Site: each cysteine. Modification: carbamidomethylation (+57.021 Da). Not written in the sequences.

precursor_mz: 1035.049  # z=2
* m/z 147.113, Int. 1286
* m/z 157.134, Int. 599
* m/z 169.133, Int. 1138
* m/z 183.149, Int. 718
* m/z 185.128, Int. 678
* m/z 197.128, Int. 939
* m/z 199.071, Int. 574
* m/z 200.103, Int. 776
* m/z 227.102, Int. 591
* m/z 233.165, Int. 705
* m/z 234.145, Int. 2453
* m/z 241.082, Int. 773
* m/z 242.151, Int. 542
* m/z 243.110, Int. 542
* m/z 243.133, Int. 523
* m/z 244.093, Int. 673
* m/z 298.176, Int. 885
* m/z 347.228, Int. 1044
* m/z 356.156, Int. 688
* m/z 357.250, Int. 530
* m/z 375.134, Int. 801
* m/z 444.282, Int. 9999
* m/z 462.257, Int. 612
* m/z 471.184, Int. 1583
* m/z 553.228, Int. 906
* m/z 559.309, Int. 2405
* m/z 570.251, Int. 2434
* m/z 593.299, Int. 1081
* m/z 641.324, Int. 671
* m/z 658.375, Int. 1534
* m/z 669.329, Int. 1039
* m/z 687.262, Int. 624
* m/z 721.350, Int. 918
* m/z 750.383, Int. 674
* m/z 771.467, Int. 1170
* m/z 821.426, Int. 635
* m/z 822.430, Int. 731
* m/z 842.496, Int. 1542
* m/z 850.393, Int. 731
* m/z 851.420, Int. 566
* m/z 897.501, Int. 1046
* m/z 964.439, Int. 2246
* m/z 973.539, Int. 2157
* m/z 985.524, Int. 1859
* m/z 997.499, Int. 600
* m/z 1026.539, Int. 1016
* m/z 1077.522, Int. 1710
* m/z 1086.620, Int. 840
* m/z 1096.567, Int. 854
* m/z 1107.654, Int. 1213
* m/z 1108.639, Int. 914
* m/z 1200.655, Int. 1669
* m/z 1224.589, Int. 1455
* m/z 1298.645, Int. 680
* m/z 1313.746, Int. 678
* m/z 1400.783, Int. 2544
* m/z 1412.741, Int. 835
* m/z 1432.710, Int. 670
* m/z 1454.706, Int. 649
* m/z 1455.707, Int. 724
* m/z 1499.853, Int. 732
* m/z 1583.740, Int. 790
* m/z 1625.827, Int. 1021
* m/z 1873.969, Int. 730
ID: VPSGNDVSLNIMAIVDPLSK, almost certain
Modifications: none; Calculated mass: 2068.0874 Da; Explained intensity: 64%; Protein: Uncharacterized protein (NEMVEDRAFT_v1g16611, A7SWX9); Species: Nematostella vectensis; Neutral mass: 2068.083 Da; Stretches of unproven order: S3-D6
Peak annotations:
m/z 147.113: y1
m/z 234.145: y2
m/z 347.228: y3
m/z 444.282: y4
m/z 559.309: y5
m/z 658.375: y6
m/z 771.467: y7
m/z 842.496: y8
m/z 973.539: y9
m/z 1086.620: y10
m/z 1200.655: y11
m/z 1313.746: y12
m/z 1400.783: y13
m/z 1499.853: y14
m/z 985.524: y19^2+
m/z 197.128: b2
m/z 570.251: b6
m/z 669.329: b7
m/z 1096.567: b11
m/z 1298.645: b13
m/z 1625.827: b16
m/z 553.228: b6-NH3
m/z 851.420: b9-H2O
m/z 169.133: a2
m/z 641.324: a7
m/z 1026.539: precursor-NH3^2+
m/z 157.134: int. AI-CO
m/z 185.128: int. AI
m/z 298.176: int. PLS
m/z 356.156: int. PSGN
m/z 471.184: int. PSGND

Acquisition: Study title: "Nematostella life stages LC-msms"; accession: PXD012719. The sample material stems from Nematostella vectensis. Proteolysis: trypsin. Acquired on Q Exactive with HCD.